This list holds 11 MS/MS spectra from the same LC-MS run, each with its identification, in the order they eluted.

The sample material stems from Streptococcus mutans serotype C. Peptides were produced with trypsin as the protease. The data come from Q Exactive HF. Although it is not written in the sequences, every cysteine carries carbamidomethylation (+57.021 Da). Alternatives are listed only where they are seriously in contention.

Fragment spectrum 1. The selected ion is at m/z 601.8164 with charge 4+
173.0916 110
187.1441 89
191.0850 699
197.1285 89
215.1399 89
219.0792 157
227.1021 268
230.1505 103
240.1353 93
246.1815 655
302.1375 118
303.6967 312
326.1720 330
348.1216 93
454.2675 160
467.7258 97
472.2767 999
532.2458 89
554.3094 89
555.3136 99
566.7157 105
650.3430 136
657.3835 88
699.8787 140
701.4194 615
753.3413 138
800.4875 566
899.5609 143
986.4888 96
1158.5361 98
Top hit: SMEKGKDWEITAEVVTKPEVK, probability 0.90
Elemental formula: C106H174N26O35S
Monoisotopic mass: 2403.2356 Da
Mass error: +0.4 ppm
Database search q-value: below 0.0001
Neutral mass: 2403.236 Da
Order taken from the database: S1-M2, K4-E9, I10-E13, T16-K17, P18-E19, V20-K21
What each peak is: {"int TA": 173.0916, "int IT-CO": 187.1441, "a2+": 191.0850, "int IT-H2O": 197.1285, "int IT": 215.1399, "b2+": 219.0792, "int PE": 227.1021, "int TK": 230.1505, "y2+": 246.1815, "int PEV": 326.1720, "b3+": 348.1216, "y4-H2O+": 454.2675, "y4+": 472.2767, "y12++": 657.3835, "y6+": 701.4194, "b13++": 753.3413, "y7+": 800.4875, "y8+": 899.5609}

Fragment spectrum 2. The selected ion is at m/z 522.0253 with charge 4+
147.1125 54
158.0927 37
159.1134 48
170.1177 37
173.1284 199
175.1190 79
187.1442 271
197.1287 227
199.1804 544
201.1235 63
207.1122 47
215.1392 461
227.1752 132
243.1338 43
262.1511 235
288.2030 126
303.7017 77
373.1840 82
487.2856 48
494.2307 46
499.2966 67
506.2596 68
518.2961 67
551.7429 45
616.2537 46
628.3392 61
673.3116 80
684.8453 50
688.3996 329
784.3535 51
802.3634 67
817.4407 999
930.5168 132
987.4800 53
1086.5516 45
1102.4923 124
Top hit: QIKGQTITIDGKEYTFDK, probability 0.90
Elemental formula: C93H149N23O31
Monoisotopic mass: 2084.0790 Da
Mass error: -3.3 ppm
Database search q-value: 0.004
Neutral mass: 2084.072 Da
Order taken from the database: Q1-I9, G11-K12, Y14-D17
What each peak is: {"y1+": 147.1125, "y5+": 673.3116, "y6-H2O+": 784.3535, "y6+": 802.3634, "y8+": 987.4800, "y9+": 1102.4923}

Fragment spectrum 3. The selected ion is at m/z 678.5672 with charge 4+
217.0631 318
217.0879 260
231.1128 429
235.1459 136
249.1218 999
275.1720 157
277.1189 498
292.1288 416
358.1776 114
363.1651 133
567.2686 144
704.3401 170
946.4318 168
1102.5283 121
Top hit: EFVYQAIQHSDQYGVNQHYEKQ, probability 0.90
Elemental formula: C121H171N33O39
Monoisotopic mass: 2710.2412 Da
Mass error: -0.6 ppm
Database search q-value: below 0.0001
Neutral mass: 2710.240 Da
Order taken from the database: E1-F2, V3-Y13, G14-V15, N16-Q17, Y19-E20, K21-Q22
What each peak is: {"a2+": 249.1218, "y2+": 275.1720, "b2+": 277.1189, "int YQ": 292.1288, "b3-H2O+": 358.1776, "int YQA": 363.1651, "y4+": 567.2686, "y5+": 704.3401, "y7+": 946.4318, "y9+": 1102.5283}

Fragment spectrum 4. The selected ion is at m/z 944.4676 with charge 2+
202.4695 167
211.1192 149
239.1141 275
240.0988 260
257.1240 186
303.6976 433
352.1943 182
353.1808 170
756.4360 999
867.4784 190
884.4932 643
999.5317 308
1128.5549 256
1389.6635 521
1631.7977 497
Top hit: QQLEGGFEDQPSQGVLR, probability 0.90
Elemental formula: C80H126N24O29
Monoisotopic mass: 1886.9123 Da
Mass error: +4.4 ppm
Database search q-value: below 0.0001
Neutral mass: 1886.921 Da
Order taken from the database: L3-E4, G5-F7, E8-D9, P11-R17
What each peak is: {"b2-H2O+": 239.1141, "b2-NH3+": 240.0988, "b2+": 257.1240, "b3-H2O+": 352.1943, "b3-NH3+": 353.1808, "y7+": 756.4360, "y8+": 884.4932, "y10+": 1128.5549, "y13+": 1389.6635, "y15+": 1631.7977}

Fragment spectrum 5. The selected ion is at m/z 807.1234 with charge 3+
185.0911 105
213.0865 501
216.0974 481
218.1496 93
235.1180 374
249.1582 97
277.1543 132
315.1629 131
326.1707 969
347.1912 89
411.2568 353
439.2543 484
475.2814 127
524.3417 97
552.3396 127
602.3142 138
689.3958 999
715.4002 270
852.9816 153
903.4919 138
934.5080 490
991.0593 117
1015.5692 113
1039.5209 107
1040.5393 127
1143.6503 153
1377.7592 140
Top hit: IPDIIYIVDPHKEQIAVKEAK, probability 0.90
Elemental formula: C112H183N27O32
Monoisotopic mass: 2418.3522 Da
Mass error: -1.6 ppm
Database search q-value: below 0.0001
Neutral mass: 2418.348 Da
Order taken from the database: I1-D3, I7-D9, P10-K12, E13-V17, A20-K21
What each peak is: {"int PD-CO": 185.0911, "int PD": 213.0865, "y2+": 218.1496, "int PH": 235.1180, "int IY-CO": 249.1582, "int IY": 277.1543, "b3+": 326.1707, "y3+": 347.1912, "a4+": 411.2568, "b4+": 439.2543, "y4+": 475.2814, "a5+": 524.3417, "b5+": 552.3396, "int PDIIY": 602.3142, "y12++": 689.3958, "b6+": 715.4002, "y15++": 852.9816, "y16++": 934.5080, "y17++": 991.0593, "y9+": 1015.5692, "y12+": 1377.7592}

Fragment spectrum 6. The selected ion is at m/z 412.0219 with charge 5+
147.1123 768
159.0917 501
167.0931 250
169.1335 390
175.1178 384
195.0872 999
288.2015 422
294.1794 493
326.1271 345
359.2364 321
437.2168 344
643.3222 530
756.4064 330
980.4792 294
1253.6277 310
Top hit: MGHIELKAPVSHIWYFK, probability 0.90
Elemental formula: C99H146N24O22S
Monoisotopic mass: 2055.0764 Da
Mass error: -1.6 ppm
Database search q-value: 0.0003
Neutral mass: 2055.073 Da
Order taken from the database: M1-H3, I4-H12, W14-Y15
What each peak is: {"y1+": 147.1123, "immonium W": 159.0917, "int GH-CO": 167.0931, "int GH": 195.0872, "y2+": 294.1794, "b3+": 326.1271, "y4+": 643.3222, "y5+": 756.4064}

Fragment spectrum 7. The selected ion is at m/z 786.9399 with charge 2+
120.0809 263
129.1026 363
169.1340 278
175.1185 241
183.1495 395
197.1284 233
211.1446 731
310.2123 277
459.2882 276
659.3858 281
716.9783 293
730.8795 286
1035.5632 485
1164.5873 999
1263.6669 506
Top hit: LPVVETFQGAGIVSR, probability 0.90
Elemental formula: C71H117N19O21
Monoisotopic mass: 1571.8671 Da
Mass error: -1.2 ppm
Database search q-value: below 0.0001
Neutral mass: 1571.865 Da
Order taken from the database: L1-P2, T6-Q8, G9-S14
What each peak is: {"immonium F": 120.0809, "int PV-CO": 169.1340, "y1+": 175.1185, "a2+": 183.1495, "int PV": 197.1284, "b2+": 211.1446, "b3+": 310.2123, "y7+": 659.3858, "y10+": 1035.5632, "y11+": 1164.5873, "y12+": 1263.6669}

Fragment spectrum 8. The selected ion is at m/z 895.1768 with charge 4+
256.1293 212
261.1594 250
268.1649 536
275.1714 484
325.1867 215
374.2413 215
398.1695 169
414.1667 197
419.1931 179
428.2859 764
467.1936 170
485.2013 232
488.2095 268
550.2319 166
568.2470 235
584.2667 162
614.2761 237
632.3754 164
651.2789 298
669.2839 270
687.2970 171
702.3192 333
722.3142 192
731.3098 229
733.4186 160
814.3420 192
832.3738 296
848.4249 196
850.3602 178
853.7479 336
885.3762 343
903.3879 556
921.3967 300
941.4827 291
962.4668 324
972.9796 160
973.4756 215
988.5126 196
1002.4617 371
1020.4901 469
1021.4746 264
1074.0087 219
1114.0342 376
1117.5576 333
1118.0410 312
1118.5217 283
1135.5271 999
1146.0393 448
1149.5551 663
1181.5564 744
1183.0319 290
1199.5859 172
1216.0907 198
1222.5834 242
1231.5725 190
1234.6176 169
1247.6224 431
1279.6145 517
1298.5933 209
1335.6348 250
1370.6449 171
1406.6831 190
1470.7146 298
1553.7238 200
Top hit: TATYSYYAVPVAGSSDTLLM(+15.99)TAYM(+15.99)TNRNEVAGK, probability 0.90
Elemental formula: C155H241N39O54S2
Monoisotopic mass: 3576.6753 Da
Mass error: +0.8 ppm
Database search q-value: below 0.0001
Neutral mass: 3576.678 Da
Order taken from the database: T1-Y6, P10-V11, G13-S14, S15-D16, T17-M20, T21-M24, T25-E29, A31-K33
What each peak is: {"b3-H2O+": 256.1293, "int AVP": 268.1649, "y3+": 275.1714, "int PVAG": 325.1867, "y4+": 374.2413, "int YYA": 398.1695, "int YSY": 414.1667, "b4-H2O+": 419.1931, "int SYYA": 485.2013, "b6-H2O+": 669.2839, "b6+": 687.2970, "b7+": 850.3602, "b8-H2O+": 903.3879, "b8+": 921.3967, "y17++": 972.9796, "y17++ 13C": 973.4756, "y9+": 988.5126, "b9-H2O+": 1002.4617, "y18-H2O++": 1021.4746, "y19++": 1074.0087, "y21-CH4SO++": 1114.0342, "y10-NH3+": 1118.5217, "y21++": 1146.0393, "y22-CH4SO++": 1149.5551, "y22++": 1181.5564, "y23-NH3++": 1222.5834, "y11-CH4SO+": 1234.6176, "y24-CH4SO++": 1247.6224, "y24++": 1279.6145, "y13+": 1470.7146}

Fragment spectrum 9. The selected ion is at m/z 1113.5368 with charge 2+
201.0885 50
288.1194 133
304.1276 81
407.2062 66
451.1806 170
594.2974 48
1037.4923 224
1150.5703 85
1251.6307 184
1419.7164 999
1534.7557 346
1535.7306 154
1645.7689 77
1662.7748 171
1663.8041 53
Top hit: YSAEIQDPATLSENIANAYR, probability 0.90
Elemental formula: C96H148N26O35
Monoisotopic mass: 2225.0600 Da
Mass error: -0.4 ppm
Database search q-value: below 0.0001
Neutral mass: 2225.059 Da
Order taken from the database: Y1-E4, I5-Q6, P8-A9, S12-I15, A16-R20
What each peak is: {"int SAE": 288.1194, "b3-H2O+": 304.1276, "b4+": 451.1806, "y5+": 594.2974, "y9+": 1037.4923, "y10+": 1150.5703, "y11+": 1251.6307, "y13+": 1419.7164, "y14+": 1534.7557, "y15-NH3+": 1645.7689}

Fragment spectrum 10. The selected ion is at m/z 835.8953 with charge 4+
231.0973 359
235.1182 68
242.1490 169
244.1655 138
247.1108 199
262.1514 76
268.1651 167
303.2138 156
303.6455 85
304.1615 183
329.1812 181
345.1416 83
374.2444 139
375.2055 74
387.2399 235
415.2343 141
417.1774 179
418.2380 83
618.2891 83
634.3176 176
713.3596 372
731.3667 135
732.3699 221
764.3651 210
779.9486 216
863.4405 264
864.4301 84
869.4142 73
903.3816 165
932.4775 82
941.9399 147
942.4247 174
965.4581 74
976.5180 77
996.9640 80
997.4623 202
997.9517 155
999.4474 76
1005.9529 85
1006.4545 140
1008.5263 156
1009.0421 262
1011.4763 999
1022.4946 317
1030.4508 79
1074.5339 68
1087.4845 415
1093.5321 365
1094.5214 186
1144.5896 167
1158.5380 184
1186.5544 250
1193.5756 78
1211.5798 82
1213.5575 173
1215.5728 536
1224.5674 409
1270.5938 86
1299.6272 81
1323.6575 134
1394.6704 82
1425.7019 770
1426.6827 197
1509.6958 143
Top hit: TENPGFDAALNTVQSSQADAVMAGMSITDDRK, probability 0.90
Elemental formula: C137H222N40O53S2
Monoisotopic mass: 3339.5347 Da
Mass error: +5.2 ppm
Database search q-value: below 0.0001
Neutral mass: 3339.552 Da
Order taken from the database: T1-E2, P4-A9, L10-V13, S15-A18, M25-I27, T28-D29, R31-K32
What each peak is: {"b2+": 231.0973, "y2+": 303.2138, "int LNT": 329.1812, "b3+": 345.1416, "int PGFD": 417.1774, "y3+": 418.2380, "y5+": 634.3176, "b9+": 903.3816, "y18++": 941.9399, "y8+": 965.4581, "y19-H2O++": 996.9640, "y19-NH3++": 997.4623, "b10-NH3+": 999.4474, "y19++": 1005.9529, "y19++ 13C": 1006.4545, "y9+": 1022.4946, "y10+": 1093.5321, "b12-H2O+": 1213.5575, "y11+": 1224.5674, "y12+": 1323.6575, "y13+": 1394.6704, "y14+": 1509.6958}

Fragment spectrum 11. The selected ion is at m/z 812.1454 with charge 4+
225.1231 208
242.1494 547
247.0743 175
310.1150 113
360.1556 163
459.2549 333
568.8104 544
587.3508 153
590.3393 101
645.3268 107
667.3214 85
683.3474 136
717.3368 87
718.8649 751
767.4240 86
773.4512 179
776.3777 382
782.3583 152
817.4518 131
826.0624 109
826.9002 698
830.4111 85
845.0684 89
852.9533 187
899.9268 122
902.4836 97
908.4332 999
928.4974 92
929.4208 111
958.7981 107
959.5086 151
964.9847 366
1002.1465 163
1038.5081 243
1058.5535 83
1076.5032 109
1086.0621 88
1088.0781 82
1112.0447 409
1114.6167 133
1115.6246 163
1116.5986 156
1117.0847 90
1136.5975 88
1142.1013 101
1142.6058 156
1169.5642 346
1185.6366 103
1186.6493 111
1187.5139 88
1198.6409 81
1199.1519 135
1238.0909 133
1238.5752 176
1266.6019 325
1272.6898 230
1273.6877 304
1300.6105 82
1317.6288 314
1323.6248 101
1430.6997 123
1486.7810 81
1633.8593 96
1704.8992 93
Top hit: LQMDLLGHDFFIYTDANDNTTNVLYRR, probability 0.99
Elemental formula: C144H217N39O45S
Monoisotopic mass: 3244.5611 Da
Mass error: -2.7 ppm
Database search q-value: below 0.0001
Neutral mass: 3244.552 Da
Order taken from the database: L1-Q2, M3-L6, N17-D18, N19-R27
What each peak is: {"b2-NH3+": 225.1231, "b2+": 242.1494, "int MD": 247.0743, "int GHD": 310.1150, "int MDL": 360.1556, "y9++": 568.8104, "y4-NH3+": 590.3393, "y11++": 683.3474, "y12++": 718.8649, "y13++": 776.3777, "y14++": 826.9002, "y15-NH3++": 899.9268, "y15++": 908.4332, "y16++": 964.9847, "y25+++": 1002.1465, "y17++": 1038.5081, "y18++": 1112.0447, "y19++": 1169.5642, "y20++": 1238.0909, "y21++": 1266.6019, "b11-NH3+": 1300.6105, "b11+": 1317.6288, "b12+": 1430.6997}